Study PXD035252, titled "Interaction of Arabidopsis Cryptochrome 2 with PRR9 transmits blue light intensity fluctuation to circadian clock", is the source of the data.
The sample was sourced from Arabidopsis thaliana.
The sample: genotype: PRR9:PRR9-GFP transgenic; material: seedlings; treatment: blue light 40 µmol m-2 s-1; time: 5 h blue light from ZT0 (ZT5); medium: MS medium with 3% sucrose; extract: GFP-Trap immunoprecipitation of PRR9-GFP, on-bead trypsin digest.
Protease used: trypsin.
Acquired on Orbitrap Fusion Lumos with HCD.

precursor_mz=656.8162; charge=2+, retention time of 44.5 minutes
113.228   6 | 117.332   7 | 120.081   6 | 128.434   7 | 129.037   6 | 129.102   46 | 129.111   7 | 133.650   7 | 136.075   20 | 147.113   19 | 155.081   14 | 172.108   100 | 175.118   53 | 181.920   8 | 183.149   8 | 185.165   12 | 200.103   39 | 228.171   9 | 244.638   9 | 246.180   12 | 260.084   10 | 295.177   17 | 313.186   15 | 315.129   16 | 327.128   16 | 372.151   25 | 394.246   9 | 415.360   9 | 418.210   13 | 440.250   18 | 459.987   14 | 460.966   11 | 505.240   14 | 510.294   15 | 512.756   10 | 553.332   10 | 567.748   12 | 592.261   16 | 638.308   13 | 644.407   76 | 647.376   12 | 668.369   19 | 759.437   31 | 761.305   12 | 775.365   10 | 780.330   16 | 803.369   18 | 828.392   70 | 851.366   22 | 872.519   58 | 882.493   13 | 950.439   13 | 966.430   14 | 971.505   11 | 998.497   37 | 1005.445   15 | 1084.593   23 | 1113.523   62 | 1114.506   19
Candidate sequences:
1. (+57.02)-AADGLGTC(+57.02)TYVK (0.70)
2. something unlisted (0.30)
Precursor neutral mass: 1311.618 Da
Peak identities: 172.108 (a(2)), 828.392 (y(7)), 1113.523 (y(10)), 129.102 (y(1)-H2O), 200.103 (b(2)), 998.497 (y(9)), 372.151 (b(4)), 136.075 (imm. Y), 147.113 (y(1)), 315.129 (b(3)), 510.294 (y(4)), 246.180 (y(2)), 228.171 (y(2)-H2O)